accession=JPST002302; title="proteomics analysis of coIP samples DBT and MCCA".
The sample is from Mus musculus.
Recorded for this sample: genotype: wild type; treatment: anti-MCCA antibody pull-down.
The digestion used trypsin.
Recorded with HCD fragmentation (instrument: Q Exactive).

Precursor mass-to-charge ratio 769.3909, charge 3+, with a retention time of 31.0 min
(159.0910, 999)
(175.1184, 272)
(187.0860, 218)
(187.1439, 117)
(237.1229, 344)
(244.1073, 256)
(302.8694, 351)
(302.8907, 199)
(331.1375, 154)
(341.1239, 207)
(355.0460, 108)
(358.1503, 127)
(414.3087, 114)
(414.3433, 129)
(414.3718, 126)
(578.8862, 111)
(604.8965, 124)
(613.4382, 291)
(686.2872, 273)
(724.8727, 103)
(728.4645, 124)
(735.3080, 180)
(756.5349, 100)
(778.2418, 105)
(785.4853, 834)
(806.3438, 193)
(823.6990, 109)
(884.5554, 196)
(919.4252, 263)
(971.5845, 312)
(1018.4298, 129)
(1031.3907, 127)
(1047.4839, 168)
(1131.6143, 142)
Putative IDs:
1. TYFAHDALQQC(cam)SVGDIVLLR | 99%
Matched intensity: 44% | Bond coverage: 11 of 19 | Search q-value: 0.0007 | Source protein: Small ribosomal subunit protein uS17m (Mrps17, Q9CQE3) | Species: Mus musculus | Neutral mass: 2305.151 Da
Peak annotations: y1+ at 175.1184, a2+ at 237.1229, y5+ at 613.4382, y6+ at 728.4645, b6+ at 735.3080, y7+ at 785.4853, b7+ at 806.3438, y8+ at 884.5554, b8+ at 919.4252, y9+ at 971.5845, b9+ at 1047.4839, y10+ at 1131.6143